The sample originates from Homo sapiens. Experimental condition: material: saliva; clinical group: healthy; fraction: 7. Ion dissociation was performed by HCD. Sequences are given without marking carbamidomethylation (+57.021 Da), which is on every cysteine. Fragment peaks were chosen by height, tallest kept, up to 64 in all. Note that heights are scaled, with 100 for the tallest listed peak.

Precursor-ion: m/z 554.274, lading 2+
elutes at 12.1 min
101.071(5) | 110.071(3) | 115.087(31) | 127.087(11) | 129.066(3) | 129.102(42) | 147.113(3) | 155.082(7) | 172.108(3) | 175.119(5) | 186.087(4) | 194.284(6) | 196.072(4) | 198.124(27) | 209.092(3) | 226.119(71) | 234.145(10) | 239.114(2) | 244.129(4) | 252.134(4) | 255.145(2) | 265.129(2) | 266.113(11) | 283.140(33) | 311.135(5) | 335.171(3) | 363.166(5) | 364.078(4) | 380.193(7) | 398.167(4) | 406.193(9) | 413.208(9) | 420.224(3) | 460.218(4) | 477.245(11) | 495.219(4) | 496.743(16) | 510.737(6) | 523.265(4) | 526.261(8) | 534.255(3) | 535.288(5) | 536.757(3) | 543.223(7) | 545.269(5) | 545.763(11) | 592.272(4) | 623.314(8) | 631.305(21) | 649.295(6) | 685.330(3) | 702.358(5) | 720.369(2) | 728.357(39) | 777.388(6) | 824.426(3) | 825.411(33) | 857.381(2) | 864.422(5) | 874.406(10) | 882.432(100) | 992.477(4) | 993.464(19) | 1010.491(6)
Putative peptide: PQGPPPQGDKS
Match probability: 99%
Calculated monoisotopic mass: 1106.5356 Da
Observed mass: 1106.533 Da
Stretches of unproven order: G8-D9, K10-S11
Fragment assignments:
* 101.071 = immonium Q
* 127.087 = GP-CO internal
* 155.082 = GP internal
* 186.087 = QG internal
* 198.124 = a2
* 209.092 = b2-NH3
* 226.119 = b2
* 234.145 = y2
* 244.129 = DK internal
* 252.134 = GPP internal
* 255.145 = a3
* 265.129 = b3-H2O
* 266.113 = b3-NH3
* 283.140 = b3
* 363.166 = b4-NH3
* 380.193 = b4
* 398.167 = PQGD internal
* 406.193 = y4
* 413.208 = y8 2+
* 420.224 = PPPQ internal
* 460.218 = b5-NH3
* 477.245 = b5
* 495.219 = PPQGD internal
* 496.743 = y10-H2O 2+
* 526.261 = PQGDK internal
* 534.255 = y5
* 545.269 = precursor-H2O 2+
* 545.763 = precursor-NH3 2+
* 592.272 = PPPQGD internal
* 623.314 = PPQGDK internal
* 631.305 = y6
* 685.330 = b7-NH3
* 702.358 = b7
* 728.357 = y7
* 825.411 = y8
* 857.381 = b9-NH3
* 864.422 = y9-H2O
* 874.406 = b9
* 882.432 = y9
* 992.477 = y10-H2O
* 993.464 = y10-NH3
* 1010.491 = y10